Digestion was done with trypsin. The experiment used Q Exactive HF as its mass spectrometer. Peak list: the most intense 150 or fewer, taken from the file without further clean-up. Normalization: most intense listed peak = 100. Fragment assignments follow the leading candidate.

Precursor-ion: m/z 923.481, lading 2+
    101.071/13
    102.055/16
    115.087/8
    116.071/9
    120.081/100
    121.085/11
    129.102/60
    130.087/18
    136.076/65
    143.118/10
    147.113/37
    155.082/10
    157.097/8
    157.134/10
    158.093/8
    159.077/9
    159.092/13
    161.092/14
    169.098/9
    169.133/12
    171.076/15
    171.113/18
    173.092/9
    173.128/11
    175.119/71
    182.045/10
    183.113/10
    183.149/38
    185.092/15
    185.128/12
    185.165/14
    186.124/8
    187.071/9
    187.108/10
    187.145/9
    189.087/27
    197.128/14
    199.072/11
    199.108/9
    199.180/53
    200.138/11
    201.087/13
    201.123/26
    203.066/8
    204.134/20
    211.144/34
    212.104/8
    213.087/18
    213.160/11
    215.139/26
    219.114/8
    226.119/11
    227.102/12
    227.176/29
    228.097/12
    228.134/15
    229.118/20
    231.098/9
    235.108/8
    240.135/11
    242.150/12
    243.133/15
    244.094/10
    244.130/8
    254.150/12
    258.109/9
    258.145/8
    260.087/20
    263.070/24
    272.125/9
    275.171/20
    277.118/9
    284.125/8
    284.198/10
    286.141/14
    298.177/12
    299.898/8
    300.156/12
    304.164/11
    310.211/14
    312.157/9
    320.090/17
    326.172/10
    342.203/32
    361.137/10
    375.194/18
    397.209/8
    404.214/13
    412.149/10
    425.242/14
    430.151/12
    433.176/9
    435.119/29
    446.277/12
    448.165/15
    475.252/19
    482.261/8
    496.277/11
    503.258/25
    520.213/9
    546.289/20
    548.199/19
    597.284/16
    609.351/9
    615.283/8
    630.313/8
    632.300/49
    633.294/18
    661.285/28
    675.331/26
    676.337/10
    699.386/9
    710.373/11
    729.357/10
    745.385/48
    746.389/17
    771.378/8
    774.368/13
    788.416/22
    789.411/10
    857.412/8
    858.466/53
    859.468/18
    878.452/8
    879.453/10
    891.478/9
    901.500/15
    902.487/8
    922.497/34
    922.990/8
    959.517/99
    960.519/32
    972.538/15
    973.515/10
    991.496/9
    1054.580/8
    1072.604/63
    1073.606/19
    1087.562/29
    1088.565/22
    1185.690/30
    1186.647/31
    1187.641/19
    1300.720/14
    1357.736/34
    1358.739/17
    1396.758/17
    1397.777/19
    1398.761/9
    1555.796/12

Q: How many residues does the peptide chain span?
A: Length: 16 residues.

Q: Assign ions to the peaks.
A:
175.119 → y1 +R
304.164 → y2 +Q[Deamidated]
375.194 → y3 +A
503.258 → y4 +Q
632.300 → y5 +E
745.385 → y6 +I
858.466 → y7 +L
959.517 → y8 +T
1072.604 → y9 +L
1185.690 → y10 +L
1300.720 → y11 +D
1357.736 → y12 +G
227.176 → b2 +IL
342.203 → b3 +D
661.285 → b6 +M[Oxidation]GD
774.368 → b7 +L
158.093 → y1-NH3
615.283 → y5-NH3
1054.580 → y9-H2O
1555.796 → y14-CH4SO
425.242 → b4-CH4SO
482.261 → b5-CH4SO
710.373 → b7-CH4SO
199.180 → a2
633.294 → a6
286.141 → GDL internal
320.090 → DM[Oxidation]G internal
433.176 → LDM[Oxidation]G internal
435.119 → DM[Oxidation]GD internal
101.071 → imm(Q)
102.055 → imm(E)
746.389 → y6 isotope
859.468 → y7 isotope
960.519 → y8 isotope
1073.606 → y9 isotope
1358.739 → y12 isotope

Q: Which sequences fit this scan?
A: ILDM[Oxidation]GDLLTLIEQAQ[Deamidated]R
Assignment confidence: confident, 98%

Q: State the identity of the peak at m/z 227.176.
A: The peak at m/z 227.176 is assigned to b2, which represents the first 2 residues (IL), charge 1+.

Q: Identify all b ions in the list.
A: b2, b3, b6 and b7.